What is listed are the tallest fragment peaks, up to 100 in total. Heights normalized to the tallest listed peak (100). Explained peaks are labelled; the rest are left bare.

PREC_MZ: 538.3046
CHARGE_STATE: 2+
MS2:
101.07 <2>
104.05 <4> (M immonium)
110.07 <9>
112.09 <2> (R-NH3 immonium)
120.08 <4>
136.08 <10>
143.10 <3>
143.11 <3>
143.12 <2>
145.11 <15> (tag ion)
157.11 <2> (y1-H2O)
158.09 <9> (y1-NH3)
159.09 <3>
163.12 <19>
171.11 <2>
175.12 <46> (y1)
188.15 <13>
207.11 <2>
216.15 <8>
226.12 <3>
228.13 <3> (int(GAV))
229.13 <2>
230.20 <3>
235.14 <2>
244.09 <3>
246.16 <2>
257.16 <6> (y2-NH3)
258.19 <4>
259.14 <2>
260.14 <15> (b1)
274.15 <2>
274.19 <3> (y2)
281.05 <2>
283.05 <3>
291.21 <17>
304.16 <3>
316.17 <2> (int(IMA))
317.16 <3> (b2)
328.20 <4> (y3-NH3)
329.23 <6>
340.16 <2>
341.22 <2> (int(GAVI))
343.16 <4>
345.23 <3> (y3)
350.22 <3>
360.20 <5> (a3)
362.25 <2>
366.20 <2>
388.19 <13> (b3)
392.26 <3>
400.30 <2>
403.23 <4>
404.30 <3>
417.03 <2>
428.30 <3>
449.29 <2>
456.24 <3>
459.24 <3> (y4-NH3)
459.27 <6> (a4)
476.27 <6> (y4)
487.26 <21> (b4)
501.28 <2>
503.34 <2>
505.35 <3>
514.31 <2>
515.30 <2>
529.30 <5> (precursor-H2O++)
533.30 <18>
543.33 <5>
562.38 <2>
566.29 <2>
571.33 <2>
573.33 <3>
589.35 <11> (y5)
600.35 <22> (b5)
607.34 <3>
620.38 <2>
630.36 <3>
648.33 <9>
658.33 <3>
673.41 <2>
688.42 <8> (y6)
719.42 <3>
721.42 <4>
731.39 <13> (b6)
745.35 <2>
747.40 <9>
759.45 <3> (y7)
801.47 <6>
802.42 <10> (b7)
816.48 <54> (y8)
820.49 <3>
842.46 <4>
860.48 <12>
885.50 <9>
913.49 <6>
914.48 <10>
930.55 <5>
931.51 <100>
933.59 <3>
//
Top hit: (+144.10)-N(+0.98)GAVIMAVR (confidence 0.99)
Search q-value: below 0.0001
Source protein: Peroxiredoxin-like 2A (Prxl2a, Q9CYH2)
Order not shown by the fragments: none

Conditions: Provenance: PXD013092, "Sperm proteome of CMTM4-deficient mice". Sample source (organism): Mus musculus. Sample conditions: material: sperm; itraq mix: Cmtm4 knockout and wild type. The proteins were cleaved with trypsin. Instrument | Q Exactive.